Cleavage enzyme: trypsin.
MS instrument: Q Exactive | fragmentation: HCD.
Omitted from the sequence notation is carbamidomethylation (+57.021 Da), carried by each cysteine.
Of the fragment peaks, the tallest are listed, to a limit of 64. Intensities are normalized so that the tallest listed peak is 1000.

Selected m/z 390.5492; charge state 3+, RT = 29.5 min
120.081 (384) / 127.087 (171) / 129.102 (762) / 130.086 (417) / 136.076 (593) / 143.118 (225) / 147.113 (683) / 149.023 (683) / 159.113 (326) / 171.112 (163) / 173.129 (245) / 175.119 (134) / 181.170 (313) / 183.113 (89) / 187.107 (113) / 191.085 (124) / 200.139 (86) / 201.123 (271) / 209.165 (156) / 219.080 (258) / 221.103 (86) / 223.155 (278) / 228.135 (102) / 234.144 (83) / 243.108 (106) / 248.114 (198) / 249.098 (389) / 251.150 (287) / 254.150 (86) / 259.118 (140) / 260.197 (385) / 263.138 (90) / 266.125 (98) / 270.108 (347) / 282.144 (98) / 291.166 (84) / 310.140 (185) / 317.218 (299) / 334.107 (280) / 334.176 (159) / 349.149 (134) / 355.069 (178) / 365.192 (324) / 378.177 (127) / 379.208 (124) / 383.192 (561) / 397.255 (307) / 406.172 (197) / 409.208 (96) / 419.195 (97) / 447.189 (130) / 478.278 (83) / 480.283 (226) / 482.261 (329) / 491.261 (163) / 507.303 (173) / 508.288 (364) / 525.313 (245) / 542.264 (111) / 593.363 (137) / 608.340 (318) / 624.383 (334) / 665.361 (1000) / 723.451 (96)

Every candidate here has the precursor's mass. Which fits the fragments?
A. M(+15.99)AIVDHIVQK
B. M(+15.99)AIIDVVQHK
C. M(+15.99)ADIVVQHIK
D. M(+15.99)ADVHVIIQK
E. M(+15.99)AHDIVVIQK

C (M(+15.99)ADIVVQHIK).

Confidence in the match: 99%
Peak assignments:
mz,ion
147.113,y1
260.197,y2
397.255,y3
525.313,y4
624.383,y5
723.451,y6
219.080,b2
334.107,b3
447.189,b4
129.102,y1-H2O
130.086,y1-NH3
507.303,y4-H2O
508.288,y4-NH3
270.108,b3-CH4SO
383.192,b4-CH4SO
482.261,b5-CH4SO
191.085,a2
419.195,a4
365.192,int VQH
379.208,int QHI
478.278,int VQHI